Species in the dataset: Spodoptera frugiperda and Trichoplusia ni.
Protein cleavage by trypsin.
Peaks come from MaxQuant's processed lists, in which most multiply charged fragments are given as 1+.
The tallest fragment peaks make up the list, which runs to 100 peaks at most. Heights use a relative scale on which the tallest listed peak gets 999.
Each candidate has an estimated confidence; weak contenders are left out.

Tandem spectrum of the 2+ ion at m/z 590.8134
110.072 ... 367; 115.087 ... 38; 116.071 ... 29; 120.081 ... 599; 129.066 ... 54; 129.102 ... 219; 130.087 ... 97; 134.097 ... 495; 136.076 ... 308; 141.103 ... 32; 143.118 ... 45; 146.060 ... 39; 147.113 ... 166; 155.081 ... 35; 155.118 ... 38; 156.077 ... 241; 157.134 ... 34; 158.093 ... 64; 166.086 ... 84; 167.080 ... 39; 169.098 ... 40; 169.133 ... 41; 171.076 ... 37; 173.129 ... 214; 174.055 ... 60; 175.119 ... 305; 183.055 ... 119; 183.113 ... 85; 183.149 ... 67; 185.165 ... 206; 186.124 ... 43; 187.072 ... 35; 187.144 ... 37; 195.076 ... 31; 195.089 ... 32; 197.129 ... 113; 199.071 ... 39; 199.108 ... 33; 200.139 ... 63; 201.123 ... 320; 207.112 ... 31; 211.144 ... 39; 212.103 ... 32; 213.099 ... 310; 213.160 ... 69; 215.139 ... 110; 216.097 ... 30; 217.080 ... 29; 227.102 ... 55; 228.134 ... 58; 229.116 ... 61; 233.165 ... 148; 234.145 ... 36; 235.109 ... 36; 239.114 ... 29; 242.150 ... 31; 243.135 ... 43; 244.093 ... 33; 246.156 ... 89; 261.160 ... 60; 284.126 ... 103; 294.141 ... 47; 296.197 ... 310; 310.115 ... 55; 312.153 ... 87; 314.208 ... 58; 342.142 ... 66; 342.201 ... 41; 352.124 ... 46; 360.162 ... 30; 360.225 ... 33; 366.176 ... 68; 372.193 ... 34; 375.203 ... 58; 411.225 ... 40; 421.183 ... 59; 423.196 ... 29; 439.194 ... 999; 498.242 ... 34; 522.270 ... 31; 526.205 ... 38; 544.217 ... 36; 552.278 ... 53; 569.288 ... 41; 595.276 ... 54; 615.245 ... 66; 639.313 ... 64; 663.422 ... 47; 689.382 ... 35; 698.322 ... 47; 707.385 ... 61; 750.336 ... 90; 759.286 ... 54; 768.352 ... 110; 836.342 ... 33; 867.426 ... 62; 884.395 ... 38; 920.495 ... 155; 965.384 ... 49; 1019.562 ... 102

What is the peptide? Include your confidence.
LSLVESIPEGH 0.99

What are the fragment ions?
156.077	y(1)
213.099	y(2)
342.142	y(3)
439.194	y(4)
552.278	y(5)
639.313	y(6)
768.352	y(7)
867.426	y(8)
201.123	b(2)
314.208	b(3)
195.089	y(2)-H2O
421.183	y(4)-H2O
750.336	y(7)-H2O
183.113	b(2)-H2O
296.197	b(3)-H2O
173.129	a(2)
284.126	int(PEG)
342.201	int(LVE)
110.072	imm(H)